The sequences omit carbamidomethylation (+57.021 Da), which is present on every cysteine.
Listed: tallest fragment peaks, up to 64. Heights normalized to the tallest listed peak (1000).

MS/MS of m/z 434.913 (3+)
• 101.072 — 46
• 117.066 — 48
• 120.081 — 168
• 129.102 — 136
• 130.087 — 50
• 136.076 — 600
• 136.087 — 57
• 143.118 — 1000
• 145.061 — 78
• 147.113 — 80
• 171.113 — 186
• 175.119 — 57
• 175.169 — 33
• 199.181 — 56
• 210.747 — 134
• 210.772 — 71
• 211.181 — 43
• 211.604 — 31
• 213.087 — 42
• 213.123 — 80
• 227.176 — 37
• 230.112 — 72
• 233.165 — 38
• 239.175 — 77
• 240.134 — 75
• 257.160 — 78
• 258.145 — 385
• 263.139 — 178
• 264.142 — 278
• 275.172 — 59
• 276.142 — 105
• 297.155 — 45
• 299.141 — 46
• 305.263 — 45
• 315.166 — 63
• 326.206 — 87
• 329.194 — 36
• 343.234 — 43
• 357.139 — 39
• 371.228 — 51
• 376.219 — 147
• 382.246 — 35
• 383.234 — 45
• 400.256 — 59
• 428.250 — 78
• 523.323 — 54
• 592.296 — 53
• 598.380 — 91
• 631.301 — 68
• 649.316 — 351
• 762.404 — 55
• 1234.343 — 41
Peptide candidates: {"GISGLLLGSETQK": "fair", "GLSGLLLGSETQK": "speculative"}
Mass alone cannot separate the I and L versions.
Measured neutral mass: 1301.717 Da
Assigned peaks, assuming the first:
ion	m/z
imm(Q)	101.072
SG-CO internal	117.066
y1-H2O+	129.102
y1-NH3+	130.087
a2+	143.118
SG internal	145.061
y1+	147.113
b2+	171.113
LL-CO internal	199.181
LL internal	227.176
TQ internal	230.112
b3-H2O+	240.134
y2-H2O+	257.160
b3+	258.145
y2+	275.172
b4-H2O+	297.155
b4+	315.166
ISGL internal	371.228
y3+	376.219
a5+	400.256
b5+	428.250
b6-H2O+	523.323
y5+	592.296
y6-H2O+	631.301
y6+	649.316
y7+	762.404

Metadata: The origin of the sample is Cupriavidus necator H16. Protease for the digest: trypsin. Run on Q Exactive HF. Where isotope peaks gave a fragment's charge, it was converted to its singly charged m/z.